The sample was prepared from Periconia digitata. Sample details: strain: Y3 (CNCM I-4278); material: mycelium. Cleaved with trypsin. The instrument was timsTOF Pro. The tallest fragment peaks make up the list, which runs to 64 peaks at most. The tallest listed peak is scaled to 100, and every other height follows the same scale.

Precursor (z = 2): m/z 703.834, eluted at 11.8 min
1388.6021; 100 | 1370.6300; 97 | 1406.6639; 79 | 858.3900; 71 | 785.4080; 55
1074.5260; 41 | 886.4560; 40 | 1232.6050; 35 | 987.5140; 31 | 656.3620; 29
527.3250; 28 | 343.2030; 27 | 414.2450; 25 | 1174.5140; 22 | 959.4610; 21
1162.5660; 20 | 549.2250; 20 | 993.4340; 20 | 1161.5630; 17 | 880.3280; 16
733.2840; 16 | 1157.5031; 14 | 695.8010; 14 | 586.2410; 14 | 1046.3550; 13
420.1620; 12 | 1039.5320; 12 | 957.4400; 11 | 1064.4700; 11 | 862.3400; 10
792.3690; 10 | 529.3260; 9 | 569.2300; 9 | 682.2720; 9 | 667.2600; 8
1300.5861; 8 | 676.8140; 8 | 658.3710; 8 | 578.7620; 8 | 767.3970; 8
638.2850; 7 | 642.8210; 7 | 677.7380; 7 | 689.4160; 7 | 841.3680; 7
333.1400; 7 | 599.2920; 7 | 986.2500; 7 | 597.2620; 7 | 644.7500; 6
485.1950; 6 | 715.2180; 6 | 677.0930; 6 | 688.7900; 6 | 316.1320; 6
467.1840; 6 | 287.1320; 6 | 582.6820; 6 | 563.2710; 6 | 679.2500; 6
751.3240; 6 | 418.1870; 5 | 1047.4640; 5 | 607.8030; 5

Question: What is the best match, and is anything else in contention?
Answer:
1) SSASSTTEEIAPAR	99%

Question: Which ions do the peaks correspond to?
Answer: b4 (333.1400), y3 (343.2030), y4 (414.2450), b5 (420.1620), y5 (527.3250), y12-H2O++ (607.8030), y6 (656.3620), b8-H2O (733.2840), b8 (751.3240), y7-H2O (767.3970), y7 (785.4080), b9-H2O (862.3400), y8 (886.4560), y9 (987.5140), b10 (993.4340), b11 (1064.4700), y10 (1074.5260), y11 (1161.5630), y11 13C (1162.5660), y12 (1232.6050), parent (1406.6639)